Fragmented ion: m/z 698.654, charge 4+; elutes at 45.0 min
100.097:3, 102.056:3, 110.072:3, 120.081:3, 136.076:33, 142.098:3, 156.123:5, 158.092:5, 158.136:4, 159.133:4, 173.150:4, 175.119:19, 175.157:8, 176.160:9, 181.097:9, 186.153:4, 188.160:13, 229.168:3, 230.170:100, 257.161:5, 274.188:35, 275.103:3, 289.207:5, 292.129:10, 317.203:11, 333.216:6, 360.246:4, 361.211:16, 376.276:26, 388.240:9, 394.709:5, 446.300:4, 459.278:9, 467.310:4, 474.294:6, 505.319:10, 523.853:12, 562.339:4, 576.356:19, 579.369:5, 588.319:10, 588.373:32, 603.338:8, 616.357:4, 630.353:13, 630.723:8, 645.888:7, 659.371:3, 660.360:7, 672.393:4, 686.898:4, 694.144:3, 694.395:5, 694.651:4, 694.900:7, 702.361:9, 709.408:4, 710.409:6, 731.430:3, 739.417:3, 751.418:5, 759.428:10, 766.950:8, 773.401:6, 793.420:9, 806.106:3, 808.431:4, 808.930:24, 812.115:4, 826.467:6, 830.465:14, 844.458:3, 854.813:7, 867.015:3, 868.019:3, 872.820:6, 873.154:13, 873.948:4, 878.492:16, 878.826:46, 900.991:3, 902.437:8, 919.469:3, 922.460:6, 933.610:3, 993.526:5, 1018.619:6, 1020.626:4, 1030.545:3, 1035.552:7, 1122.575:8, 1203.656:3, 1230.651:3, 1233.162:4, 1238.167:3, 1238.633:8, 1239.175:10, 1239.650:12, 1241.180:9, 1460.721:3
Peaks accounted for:
102.056  E immonium
230.170  cleaved tag
289.207  a(1)
317.203  b(1)
360.246  a(2)
376.276  y(1)
388.240  b(2)
459.278  b(3)
467.310  y(4)(2+)
505.319  y(2)
523.853  y(5)(2+)
576.356  y(3)
579.369  y(6)-H2O(2+)
588.319  b(4)
588.373  y(6)(2+)
630.353  b(8)(2+)
630.723  y(10)(3+)
645.888  y(7)(2+)
672.393  internal-NAEK[TMT6plex]
686.898  b(9)(2+)
694.144  precursor-H2O(4+)
694.395  precursor-NH3(4+)
694.651  precursor-NH3(4+)+i
694.900  precursor-NH3(4+)+2i
702.361  b(5)
710.409  y(8)(2+)
739.417  b(14)(3+)
751.418  b(10)(2+)
766.950  y(9)(2+)
773.401  b(6)
806.106  b(16)(3+)
808.930  b(11)(2+)
902.437  b(7)
933.610  y(4)
Interpretation: [TMT6plex]-SAAENAEK[TMT6plex]IEDELK[TMT6plex]AEK[TMT6plex]
P(correct): 99%
Theoretical neutral mass: 2790.5786 Da; Intensity explained: 44%; Bonds covered: 16 of 16; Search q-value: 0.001; Observed mass: 2790.587 Da

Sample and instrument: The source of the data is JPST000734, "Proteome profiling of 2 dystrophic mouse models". This sample is of Mus musculus origin. Proteome profiling of tibialis anterior muscle from wild-type C57BL/6 mice and two dystrophin-deficient Duchenne muscular dystrophy models (mdx and mdx52) at three ages, with three mice per group. Each age was analysed as one TMT10 set containing all three genotypes, then fractionated by peptide isoelectric focusing. Conditions of this sample: strain: C57BL/6 background; material: tibialis anterior muscle; health: mixed: healthy and Duchenne muscular dystrophy models; time: 16 weeks of age; multiplexed genotypes: wild type, mdx, mdx52 (3 mice each); fraction: IEF fraction 49. The digest was prepared with trypsin. Precursors were fragmented using HCD; instrument: Q Exactive.